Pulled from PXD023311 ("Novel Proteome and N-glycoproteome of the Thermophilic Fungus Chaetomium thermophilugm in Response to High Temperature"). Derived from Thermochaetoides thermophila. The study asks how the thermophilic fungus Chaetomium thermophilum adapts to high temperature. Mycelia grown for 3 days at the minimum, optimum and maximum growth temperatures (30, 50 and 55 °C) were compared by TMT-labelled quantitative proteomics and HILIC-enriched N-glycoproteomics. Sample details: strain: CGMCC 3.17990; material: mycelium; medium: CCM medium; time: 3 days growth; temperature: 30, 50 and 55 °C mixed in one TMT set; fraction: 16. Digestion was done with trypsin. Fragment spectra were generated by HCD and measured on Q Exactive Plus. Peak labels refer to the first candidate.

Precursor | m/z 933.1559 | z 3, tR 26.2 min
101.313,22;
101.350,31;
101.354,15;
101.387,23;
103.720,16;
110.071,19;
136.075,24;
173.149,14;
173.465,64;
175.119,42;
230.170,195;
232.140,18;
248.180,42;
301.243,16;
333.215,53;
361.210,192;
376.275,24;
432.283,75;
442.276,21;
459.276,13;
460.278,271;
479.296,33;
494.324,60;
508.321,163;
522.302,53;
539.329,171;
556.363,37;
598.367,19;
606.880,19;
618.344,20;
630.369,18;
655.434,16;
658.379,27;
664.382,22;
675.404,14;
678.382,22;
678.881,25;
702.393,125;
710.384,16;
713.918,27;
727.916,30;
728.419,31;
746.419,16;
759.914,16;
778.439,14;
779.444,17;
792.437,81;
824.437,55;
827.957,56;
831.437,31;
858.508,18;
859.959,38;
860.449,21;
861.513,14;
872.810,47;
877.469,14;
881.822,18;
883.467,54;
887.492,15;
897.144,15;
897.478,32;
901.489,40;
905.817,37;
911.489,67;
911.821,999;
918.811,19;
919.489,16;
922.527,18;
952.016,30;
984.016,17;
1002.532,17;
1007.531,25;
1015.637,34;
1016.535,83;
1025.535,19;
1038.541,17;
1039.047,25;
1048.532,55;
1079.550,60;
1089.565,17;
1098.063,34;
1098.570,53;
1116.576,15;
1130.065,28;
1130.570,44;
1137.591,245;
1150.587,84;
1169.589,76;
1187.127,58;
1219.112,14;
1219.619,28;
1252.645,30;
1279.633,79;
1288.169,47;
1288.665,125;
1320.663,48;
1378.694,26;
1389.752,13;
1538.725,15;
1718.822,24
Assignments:
y1+ +R 175.119
y2+ +G 232.140
y4+ +PL 442.276
y5+ +P 539.329
y6+ +Y 702.393
y7+ +E 831.437
y9+ +FT 1079.550
y10+ +A 1150.587
y11+ +E 1279.633
y12+ +V 1378.694
y13+ +C[Carbamidomethyl] 1538.725
y18++ 1169.589
b1+ +[TMT6plex]-M 361.210
b2+ +V 460.278
b4+ +PT 658.379
b5+ +K[TMT6plex] 1015.637
b5++ 508.321
b7++ +PM[Oxidation] 630.369
b8++ +C[Carbamidomethyl] 710.384
b9++ +V 759.914
b10++ +E 824.437
b11++ +A 859.959
b13++ +FT 984.016
b14++ +E 1048.532
b15++ +Y 1130.065
y5-NH3+ 522.302
y15-CH4SO+ 1718.822
y18-CH4SO++ 1137.591
a1+ 333.215
a2+ 432.283
precursor-CH4SO+++ 911.821
int. PTK[TMT6plex] 556.363
int. VPTK[TMT6plex] 655.434
imm Y 136.075
cleaved tag 230.170
b15++ M+1 1130.570
Matches:
#1 [TMT6plex]-MVPTK[TMT6plex]PM[Oxidation]C[Carbamidomethyl]VEAFTEYPPLGR: 99%
Molecular formula: C120[13C]8H203N27[15N]2O34S3; Calculated monoisotopic mass: 2796.4418 Da; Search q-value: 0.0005; Protein match: Elongation factor 1-alpha (CTHT_0012210, G0S136); Protein's organism: Chaetomium thermophilum; Measured neutral mass: 2796.446 Da